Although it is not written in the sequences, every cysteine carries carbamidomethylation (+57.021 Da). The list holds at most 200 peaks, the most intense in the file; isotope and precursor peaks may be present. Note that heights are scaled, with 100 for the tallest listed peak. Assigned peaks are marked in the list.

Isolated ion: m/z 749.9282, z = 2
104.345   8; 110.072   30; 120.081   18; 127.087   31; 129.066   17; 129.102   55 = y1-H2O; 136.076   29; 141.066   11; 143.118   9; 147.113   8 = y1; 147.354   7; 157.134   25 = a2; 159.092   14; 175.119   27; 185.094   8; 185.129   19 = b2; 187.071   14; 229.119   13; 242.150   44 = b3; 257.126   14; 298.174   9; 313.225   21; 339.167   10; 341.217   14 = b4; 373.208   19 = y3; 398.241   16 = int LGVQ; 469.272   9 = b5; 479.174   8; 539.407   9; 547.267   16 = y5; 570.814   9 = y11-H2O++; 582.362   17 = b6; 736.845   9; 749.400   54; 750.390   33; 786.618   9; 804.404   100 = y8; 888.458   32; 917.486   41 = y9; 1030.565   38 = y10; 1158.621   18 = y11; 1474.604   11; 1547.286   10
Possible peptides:
- ALGVQLIGTVSSPEK, probability 0.99
Cleavages seen: 9 of 14
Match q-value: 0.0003
Observed mass: 1497.842 Da
Residues whose order the peaks leave open: A1-L2, G8-V10, P13-E14

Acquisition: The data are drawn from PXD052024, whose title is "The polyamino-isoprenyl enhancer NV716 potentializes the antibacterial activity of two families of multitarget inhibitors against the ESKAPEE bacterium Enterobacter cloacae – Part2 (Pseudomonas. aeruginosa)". The sample material stems from Pseudomonas aeruginosa BWHPSA046. Recorded for this sample: strain: PAO1; material: total cell lysate; extract: streptavidin enrichment of desthiobiotin-clicked proteins. The proteins were cleaved with trypsin. Recorded on Q Exactive Plus. Peaks come from MaxQuant's processed lists, in which most multiply charged fragments are given as 1+.